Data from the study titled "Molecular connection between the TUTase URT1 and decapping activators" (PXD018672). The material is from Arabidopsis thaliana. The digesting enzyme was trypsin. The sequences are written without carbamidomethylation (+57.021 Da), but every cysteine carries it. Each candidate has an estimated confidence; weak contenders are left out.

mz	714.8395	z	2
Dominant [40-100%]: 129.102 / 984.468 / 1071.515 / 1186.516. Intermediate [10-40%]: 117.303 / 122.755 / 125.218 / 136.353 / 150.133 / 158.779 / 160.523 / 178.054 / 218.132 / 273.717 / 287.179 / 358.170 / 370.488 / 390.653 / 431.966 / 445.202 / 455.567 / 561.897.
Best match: GGKDSPADSASPSPR, weak
Neutral mass: 1427.664 Da
Identified fragments: 984.468 = y10, 1186.516 = y12, 358.170 = b4, 445.202 = b5